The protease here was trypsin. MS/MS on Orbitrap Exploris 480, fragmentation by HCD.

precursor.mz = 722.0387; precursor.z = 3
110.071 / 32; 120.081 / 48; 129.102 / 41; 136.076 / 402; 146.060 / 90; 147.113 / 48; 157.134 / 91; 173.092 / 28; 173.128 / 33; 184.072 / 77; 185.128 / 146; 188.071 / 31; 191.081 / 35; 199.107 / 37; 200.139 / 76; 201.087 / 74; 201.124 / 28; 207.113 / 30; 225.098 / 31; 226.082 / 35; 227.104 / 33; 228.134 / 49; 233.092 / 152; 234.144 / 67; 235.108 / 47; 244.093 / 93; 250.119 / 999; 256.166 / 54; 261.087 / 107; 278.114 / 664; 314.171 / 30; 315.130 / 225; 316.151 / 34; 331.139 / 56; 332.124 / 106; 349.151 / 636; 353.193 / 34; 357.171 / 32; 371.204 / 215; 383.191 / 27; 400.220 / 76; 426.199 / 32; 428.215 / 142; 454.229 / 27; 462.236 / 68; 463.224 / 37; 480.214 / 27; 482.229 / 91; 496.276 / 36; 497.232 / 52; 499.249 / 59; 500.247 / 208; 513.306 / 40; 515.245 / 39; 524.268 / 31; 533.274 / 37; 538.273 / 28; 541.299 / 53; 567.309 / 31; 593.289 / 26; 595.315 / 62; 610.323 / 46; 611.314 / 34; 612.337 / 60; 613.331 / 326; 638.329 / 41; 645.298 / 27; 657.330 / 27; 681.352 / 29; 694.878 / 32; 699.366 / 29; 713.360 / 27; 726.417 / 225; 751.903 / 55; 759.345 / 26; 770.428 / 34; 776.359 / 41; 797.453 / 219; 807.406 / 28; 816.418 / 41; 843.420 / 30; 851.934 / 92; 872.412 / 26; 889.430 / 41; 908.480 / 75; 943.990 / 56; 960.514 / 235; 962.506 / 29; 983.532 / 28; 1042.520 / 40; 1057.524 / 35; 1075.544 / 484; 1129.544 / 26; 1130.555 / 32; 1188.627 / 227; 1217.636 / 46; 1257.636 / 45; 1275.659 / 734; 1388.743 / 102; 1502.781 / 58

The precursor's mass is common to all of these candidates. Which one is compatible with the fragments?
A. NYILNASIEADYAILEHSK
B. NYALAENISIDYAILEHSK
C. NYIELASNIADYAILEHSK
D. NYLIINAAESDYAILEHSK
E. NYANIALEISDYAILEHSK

Pick B, NYALAENISIDYAILEHSK.

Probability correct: 99%
Marked peaks: 250.119: a2; 1275.659: y11; 278.114: b2; 349.151: b3; 1075.544: y9; 136.076: imm Y; 613.331: y5; 960.514: y8; 1188.627: y10; 315.130: internal-AEN; 726.417: y6; 797.453: y7; 371.204: y3; 500.247: y4; 185.128: internal-AL; 428.215: internal-LAEN; 261.087: b2-NH3; 332.124: b3-NH3; 1388.743: y12; 244.093: internal-EN; 851.934: y15²⁺; 157.134: internal-AL-CO; 200.139: internal-NI-CO; 908.480: y16²⁺; 201.087: internal-AE; 462.236: b4; 234.144: y2; 595.315: y5-H2O; 1502.781: y13; 943.990: y17²⁺; 331.139: b3-H2O; 751.903: y13²⁺; 256.166: internal-ALA; 228.134: internal-NI; 147.113: y1; 235.108: internal-YA; 129.102: y1-H2O; 816.418: y14²⁺; 776.359: b7; 638.329: y11²⁺; 533.274: b5; 1057.524: y9-H2O; 226.082: internal-EN-H2O; 353.193: y3-H2O; 316.151: internal-SID; 173.128: internal-IS-CO; 110.071: imm H; 694.878: y12²⁺; 225.098: internal-HS; 314.171: internal-LAE; 843.420: y15-NH3²⁺; 207.113: internal-YA-CO; 173.092: internal-AE-CO; 538.273: y9²⁺; 201.124: internal-IS; 807.406: y14-H2O²⁺; 872.412: b8-NH3